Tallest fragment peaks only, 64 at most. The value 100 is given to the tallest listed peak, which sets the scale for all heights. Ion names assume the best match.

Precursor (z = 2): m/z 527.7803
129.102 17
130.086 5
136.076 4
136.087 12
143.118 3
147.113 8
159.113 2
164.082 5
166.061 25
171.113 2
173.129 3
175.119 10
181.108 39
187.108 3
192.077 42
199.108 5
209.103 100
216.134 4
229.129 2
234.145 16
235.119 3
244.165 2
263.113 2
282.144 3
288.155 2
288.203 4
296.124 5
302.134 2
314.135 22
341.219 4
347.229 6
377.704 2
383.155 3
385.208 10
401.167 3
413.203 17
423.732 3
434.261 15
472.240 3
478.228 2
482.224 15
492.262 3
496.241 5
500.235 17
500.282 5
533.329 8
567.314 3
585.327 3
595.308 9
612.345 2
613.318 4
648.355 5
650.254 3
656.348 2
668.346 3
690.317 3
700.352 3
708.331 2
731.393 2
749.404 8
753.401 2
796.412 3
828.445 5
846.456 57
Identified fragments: 209.103 [b2] | 846.456 [y8] | 181.108 [a2] | 314.135 [internal-PTD] | 129.102 [y1-H2O] | 413.203 [internal-PTDV] | 500.235 [internal-PTDVS] | 234.145 [y2] | 434.261 [y4] | 533.329 [y5] | 147.113 [y1] | 749.404 [y7] | 347.229 [y3] | 648.355 [y6] | 130.086 [y1-NH3] | 296.124 [internal-PTD-H2O] | 828.445 [y8-H2O] | 199.108 [internal-PT] | 216.134 [y2-H2O] | 613.318 [internal-PTDVSI] | 492.262 [y9^2+] | 235.119 [internal-HP] | 187.108 [internal-VS] | 423.732 [y8^2+] | 690.317 [b7-H2O] | 159.113 [internal-VS-CO] | 171.113 [internal-PT-CO] | 731.393 [y7-H2O] | 302.134 [internal-DVS] | 288.155 [internal-SIS] | 708.331 [b7]
Candidate sequences:
- AHPTDVSISK [high, 99%]
PTMs: none; Elemental formula: C45H75N13O16; Error: +0.5 ppm; Species: Homo sapiens; Stretches of unproven order: none

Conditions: Source species: Homo sapiens. Conditions of this sample: clinical group: histologically normal; time: fetal; material: gut; extract: basic reversed-phase peptide fractionation; method: basic reversed-phase fractionation, LTQ Orbitrap Elite; fraction: 21. The fragments were produced by HCD.